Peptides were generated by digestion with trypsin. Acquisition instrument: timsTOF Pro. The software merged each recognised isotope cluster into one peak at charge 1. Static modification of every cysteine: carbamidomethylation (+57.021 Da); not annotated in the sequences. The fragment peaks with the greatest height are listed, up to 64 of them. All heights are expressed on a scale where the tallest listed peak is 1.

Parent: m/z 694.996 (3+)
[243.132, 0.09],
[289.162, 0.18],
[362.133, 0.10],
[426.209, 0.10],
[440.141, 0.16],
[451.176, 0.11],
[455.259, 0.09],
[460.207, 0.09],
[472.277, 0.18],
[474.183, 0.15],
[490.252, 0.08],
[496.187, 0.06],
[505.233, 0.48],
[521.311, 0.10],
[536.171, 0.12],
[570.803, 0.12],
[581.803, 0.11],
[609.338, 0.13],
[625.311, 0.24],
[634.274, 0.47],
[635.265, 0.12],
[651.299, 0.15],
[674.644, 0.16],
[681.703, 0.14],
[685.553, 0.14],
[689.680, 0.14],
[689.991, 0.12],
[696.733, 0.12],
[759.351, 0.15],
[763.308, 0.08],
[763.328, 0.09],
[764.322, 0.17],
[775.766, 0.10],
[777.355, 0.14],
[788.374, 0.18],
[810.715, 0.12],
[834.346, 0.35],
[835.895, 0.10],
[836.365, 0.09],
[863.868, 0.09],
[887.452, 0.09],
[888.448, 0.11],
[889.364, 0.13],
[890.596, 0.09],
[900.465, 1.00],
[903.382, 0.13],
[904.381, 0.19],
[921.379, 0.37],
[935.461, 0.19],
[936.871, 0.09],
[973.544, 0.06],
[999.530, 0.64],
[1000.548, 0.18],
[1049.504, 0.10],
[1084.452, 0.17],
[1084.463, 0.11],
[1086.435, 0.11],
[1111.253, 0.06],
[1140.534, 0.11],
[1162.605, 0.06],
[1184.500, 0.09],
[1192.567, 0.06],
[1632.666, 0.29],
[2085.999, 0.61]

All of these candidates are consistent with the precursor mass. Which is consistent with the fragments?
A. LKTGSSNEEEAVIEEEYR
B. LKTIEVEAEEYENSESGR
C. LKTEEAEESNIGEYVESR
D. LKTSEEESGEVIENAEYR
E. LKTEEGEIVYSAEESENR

It is E, LKTEEGEIVYSAEESENR.

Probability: 99%
Assignments: 243.132: internal-EI, 289.162: y2, 455.259: b4-17, 472.277: b4, 505.233: y4, 581.803: b10^2, 625.311: b11^2, 634.274: y5, 763.328: y6, 834.346: y7, 900.465: b8, 903.382: y8-18, 904.381: y8-17, 921.379: y8, 999.530: b9, 1084.452: y9, 1162.605: b10